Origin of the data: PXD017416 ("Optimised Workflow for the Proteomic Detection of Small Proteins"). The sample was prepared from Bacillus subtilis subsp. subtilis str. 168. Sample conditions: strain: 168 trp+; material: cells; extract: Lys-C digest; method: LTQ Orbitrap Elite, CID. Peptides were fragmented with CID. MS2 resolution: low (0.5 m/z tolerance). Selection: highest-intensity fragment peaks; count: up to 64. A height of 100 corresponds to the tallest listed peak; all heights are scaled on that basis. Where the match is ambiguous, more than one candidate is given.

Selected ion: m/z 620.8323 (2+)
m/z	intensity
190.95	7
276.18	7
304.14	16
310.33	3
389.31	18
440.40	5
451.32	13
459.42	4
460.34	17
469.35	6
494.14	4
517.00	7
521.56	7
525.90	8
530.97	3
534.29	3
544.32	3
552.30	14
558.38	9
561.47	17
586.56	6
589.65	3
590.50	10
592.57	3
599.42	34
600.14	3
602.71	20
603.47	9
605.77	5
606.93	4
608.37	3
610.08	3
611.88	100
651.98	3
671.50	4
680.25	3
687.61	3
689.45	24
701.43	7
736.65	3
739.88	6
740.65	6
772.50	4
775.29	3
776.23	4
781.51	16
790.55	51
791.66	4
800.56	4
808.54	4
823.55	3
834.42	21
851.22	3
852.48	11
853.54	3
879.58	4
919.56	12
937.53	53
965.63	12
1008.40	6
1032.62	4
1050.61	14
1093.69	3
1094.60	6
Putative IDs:
  [Carbamyl]-FIFTQTALEK (confidence 90%)
Mods: carbamylation on the N-terminus
Formula: C58H89N13O17
Matched intensity: 67%
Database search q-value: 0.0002
Protein's organism: Bacillus subtilis
Observed mass: 1239.650 Da
Assigned peaks: 304.14 [b2], 389.31 [y3], 451.32 [b3], 460.34 [y4], 469.35 [y8^2], 525.90 [y9^2], 534.29 [b4-H2O], 544.32 [y5-NH3], 552.30 [b4], 561.47 [y5], 611.88 [parent-H2O^2], 671.50 [y6-H2O], 689.45 [y6], 772.50 [y7-H2O], 781.51 [b6], 790.55 [y7], 791.66 [y7+i], 834.42 [b7-H2O], 852.48 [b7], 853.54 [b7+i], 919.56 [y8-H2O], 937.53 [y8], 965.63 [b8], 1032.62 [y9-H2O], 1050.61 [y9], 1094.60 [b9]